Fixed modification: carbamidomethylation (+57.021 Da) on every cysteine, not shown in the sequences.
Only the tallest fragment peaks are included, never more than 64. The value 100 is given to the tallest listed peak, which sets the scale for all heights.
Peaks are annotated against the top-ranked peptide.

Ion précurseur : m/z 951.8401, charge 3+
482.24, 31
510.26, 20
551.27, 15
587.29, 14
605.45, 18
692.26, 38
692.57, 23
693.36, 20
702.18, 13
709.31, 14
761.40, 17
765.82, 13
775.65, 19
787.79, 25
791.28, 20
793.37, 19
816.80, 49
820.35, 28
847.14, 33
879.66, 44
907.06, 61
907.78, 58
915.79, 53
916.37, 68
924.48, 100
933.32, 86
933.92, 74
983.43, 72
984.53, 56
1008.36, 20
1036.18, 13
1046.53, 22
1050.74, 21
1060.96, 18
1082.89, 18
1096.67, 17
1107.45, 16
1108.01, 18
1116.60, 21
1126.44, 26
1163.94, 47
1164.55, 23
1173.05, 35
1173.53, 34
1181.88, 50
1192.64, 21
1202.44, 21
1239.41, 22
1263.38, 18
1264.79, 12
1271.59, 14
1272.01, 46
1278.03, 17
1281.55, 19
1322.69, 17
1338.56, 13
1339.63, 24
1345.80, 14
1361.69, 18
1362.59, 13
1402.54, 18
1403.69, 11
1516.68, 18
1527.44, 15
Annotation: 482.24 -> b9++ or a5 | 510.26 -> b5 | 587.29 -> y5-H2O | 605.45 -> y5 | 692.26 -> y6 | 702.18 -> b12++ or b7-H2O | 820.35 -> y7 | 879.66 -> b16++ | 983.43 -> y8 | 984.53 -> y8 isotope | 1096.67 -> y9 | 1126.44 -> b10 | 1173.05 -> y20++ | 1173.53 -> b21++ | 1192.64 -> y10-H2O | 1271.59 -> b11-H2O or b23-H2O++ | 1281.55 -> y11 | 1338.56 -> y12 | 1402.54 -> b12 | 1403.69 -> b12 isotope
Interpretation: GPEIIPLQDYYIIGANIYQSPTIFK
Confidence: 90%
PTMs: none; Molecular formula: C136H205N29O38; Calculated monoisotopic mass: 2852.5000 Da; Organism: Saccharomyces cerevisiae; Precursor neutral mass: 2852.498 Da

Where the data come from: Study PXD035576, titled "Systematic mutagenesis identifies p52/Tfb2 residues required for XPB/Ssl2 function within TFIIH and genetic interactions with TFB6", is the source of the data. The sample derives from Saccharomyces cerevisiae. The proteins were cleaved with trypsin. The experiment used Orbitrap Eclipse as its mass spectrometer. MS2 resolution: low (0.5 m/z tolerance).